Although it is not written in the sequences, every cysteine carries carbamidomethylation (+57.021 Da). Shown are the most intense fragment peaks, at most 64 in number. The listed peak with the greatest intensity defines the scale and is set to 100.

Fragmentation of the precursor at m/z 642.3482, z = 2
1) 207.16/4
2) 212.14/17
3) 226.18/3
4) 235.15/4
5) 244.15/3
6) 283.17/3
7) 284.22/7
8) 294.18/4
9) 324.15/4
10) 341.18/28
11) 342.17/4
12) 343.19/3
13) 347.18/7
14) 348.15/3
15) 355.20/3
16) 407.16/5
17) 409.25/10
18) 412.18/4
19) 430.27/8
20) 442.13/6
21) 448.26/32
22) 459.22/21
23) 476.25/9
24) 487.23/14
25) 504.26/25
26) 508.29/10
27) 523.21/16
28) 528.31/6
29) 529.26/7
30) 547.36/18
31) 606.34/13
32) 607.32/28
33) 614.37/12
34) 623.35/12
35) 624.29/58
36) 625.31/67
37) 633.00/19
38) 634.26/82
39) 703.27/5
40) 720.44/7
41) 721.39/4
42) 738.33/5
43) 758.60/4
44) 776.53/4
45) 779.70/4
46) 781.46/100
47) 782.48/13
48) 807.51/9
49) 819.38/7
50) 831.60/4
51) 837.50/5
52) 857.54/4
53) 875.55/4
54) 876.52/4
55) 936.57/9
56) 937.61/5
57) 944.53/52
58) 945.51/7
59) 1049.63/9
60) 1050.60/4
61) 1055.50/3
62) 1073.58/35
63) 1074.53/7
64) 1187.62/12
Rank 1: SFIESIVVDFK (near certain, 99%)
PTMs: none
Chemical formula: C61H94N12O18
Calculated mass: 1282.6809 Da
From protein: Transcription regulatory protein SNF12 (SNF12, P53628)
Termini: one end was not made by the enzyme
Order taken from the database: S1-F2, F10-K11
Peaks accounted for: 207.16 (a(2)); 235.15 (b(2)); 294.18 (y(2)); 409.25 (y(3)); 459.22 (b(4)-H2O); 508.29 (y(4)); 607.32 (y(5)); 634.26 (precursor-NH3++); 720.44 (y(6)); 721.39 (y(6) isotope); 776.53 (b(7)); 807.51 (y(7)); 857.54 (b(8)-H2O); 875.55 (b(8)); 936.57 (y(8)); 937.61 (y(8) isotope); 1049.63 (y(9)); 1050.60 (y(9) isotope)

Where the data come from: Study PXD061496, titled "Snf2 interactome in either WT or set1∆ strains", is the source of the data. Sample from Saccharomyces cerevisiae. The sample was digested using trypsin. MS instrument: Orbitrap Fusion. Expect fragment mass errors of up to 0.5 m/z.